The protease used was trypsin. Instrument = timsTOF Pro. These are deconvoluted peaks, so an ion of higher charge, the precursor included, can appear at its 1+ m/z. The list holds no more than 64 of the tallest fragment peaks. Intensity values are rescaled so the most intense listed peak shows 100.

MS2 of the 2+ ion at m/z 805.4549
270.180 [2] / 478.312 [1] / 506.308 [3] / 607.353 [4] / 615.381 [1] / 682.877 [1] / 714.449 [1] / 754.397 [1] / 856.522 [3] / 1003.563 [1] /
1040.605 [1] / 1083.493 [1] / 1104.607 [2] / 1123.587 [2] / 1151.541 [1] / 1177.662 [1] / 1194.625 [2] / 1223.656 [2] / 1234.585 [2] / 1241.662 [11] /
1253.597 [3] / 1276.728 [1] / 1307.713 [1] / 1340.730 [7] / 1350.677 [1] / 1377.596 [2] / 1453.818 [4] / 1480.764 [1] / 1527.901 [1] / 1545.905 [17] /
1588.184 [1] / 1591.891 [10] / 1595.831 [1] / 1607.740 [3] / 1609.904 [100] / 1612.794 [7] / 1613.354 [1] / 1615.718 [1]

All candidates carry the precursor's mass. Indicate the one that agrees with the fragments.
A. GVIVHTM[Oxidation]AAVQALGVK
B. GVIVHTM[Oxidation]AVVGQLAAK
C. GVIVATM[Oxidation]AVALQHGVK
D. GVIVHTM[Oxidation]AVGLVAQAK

A, peptide GVIVHTM[Oxidation]AAVQALGVK. The matched b and y ions number 16 for A, 10 for B, 6 for C and 10 for D.

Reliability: 99%
Peaks accounted for: precursor at 1609.904; y12 at 1241.662; y13 at 1340.730; y14 at 1453.818; b6 at 607.353; b5 at 506.308; y9 at 856.522; y11 at 1104.607; b12 at 1194.625; b11 at 1123.587; b3 at 270.180; y12-H2O at 1223.656; y10 at 1003.563; y13-CH4SO at 1276.728; y6 at 615.381; b7 at 754.397; y12-CH4SO at 1177.662; a5 at 478.312; y7 at 714.449; b14++ at 682.877; b13 at 1307.713; y11-CH4SO at 1040.605